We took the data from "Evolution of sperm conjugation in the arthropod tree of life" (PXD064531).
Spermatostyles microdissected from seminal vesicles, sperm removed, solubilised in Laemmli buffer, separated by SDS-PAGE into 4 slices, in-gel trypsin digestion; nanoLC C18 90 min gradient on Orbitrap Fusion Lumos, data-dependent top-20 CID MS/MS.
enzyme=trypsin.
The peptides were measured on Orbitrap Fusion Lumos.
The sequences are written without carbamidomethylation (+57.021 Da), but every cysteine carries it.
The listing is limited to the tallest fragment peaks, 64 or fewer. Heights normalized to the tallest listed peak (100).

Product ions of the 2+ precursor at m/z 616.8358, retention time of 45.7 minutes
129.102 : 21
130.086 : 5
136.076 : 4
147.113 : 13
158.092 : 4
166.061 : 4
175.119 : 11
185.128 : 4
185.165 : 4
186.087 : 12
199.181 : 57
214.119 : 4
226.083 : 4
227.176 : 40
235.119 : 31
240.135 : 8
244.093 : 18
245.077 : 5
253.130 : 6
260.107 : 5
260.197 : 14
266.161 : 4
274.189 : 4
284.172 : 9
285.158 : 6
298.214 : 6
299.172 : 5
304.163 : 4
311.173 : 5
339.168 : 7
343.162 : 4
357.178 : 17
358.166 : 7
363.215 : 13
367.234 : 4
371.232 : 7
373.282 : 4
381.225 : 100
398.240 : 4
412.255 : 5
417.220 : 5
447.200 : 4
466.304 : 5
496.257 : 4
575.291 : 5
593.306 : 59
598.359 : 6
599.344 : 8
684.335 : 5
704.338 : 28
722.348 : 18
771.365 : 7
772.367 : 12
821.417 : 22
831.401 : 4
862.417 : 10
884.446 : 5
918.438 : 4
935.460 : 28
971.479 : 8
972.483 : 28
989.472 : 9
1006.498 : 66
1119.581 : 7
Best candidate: LLANVEPDPHK (confidence 99%)
Theoretical neutral mass: 1231.6561 Da
Share of listed intensity explained: 71%
Backbone bonds with an ion: 10 of 10
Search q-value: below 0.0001
Source protein: Uncharacterized protein (g.5606, A0A1B6FN51)
Position in protein: 239-249
Stretches of unproven order: none
Peak labels:
- y1-H2O, 129.10
- y1-NH3, 130.09
- y1, 147.11
- internal-AN-CO, 158.09
- internal-LA, 185.13
- internal-AN, 186.09
- a2, 199.18
- internal-NV, 214.12
- b2, 227.18
- internal-PH, 235.12
- y2-H2O, 266.16
- y2, 284.17
- internal-ANV, 285.16
- b3, 298.21
- internal-LAN, 299.17
- internal-NVE, 343.16
- y3-H2O, 363.22
- y3, 381.23
- internal-LANV, 398.24
- b4, 412.26
- internal-PDPH, 447.20
- y4, 496.26
- y5-H2O, 575.29
- y5, 593.31
- y6-H2O, 704.34
- y6, 722.35
- y7, 821.42
- y8-NH3, 918.44
- y8, 935.46
- y9-NH3, 989.47
- y9, 1006.50
- y10, 1119.58
Likely also present: MQSLSGTTSYR/2 at m/z 615.79, with y1 175.12, b2 260.11, y6 684.34, y7 771.37, y8 884.45, y9 971.48